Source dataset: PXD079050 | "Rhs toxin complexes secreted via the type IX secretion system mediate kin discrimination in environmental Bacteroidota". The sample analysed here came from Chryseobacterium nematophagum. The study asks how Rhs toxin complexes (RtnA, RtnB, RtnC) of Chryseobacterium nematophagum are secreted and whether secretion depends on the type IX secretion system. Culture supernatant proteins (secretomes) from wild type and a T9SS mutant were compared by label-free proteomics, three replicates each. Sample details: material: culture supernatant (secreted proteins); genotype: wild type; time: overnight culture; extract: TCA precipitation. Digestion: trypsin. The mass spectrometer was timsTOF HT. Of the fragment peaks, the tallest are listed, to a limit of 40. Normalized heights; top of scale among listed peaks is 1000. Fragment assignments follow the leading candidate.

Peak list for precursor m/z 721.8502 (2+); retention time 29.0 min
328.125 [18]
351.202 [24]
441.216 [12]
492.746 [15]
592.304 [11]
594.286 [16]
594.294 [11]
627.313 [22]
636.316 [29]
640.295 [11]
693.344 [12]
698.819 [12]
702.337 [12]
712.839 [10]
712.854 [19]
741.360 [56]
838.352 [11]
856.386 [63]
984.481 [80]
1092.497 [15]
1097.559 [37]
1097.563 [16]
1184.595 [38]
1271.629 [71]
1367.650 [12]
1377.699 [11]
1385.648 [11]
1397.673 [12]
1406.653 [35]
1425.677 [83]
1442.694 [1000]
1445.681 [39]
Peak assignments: 328.13 b4-H2O; 351.20 y3; 441.22 b5-H2O; 492.75 y8 2+; 594.29 y5; 627.31 y11-H2O 2+; 636.32 y11 2+; 640.30 b12-NH3 2+; 693.34 y12 2+; 702.34 b7; 712.84 p-H2O 2+; 741.36 y6; 856.39 y7; 984.48 y8; 1092.50 b10; 1097.56 y9; 1184.60 y10; 1271.63 y11; 1367.65 y12-H2O; 1385.65 y12; 1442.69 p
Best candidate: GNSSIKDFNEGFK (99%)
Formula: C63H95N17O22; Mass error: +1.4 ppm; Bonds covered: 9 of 12; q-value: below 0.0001; Neutral mass: 1441.686 Da; Order not shown by the fragments: N9-E10, G11-K13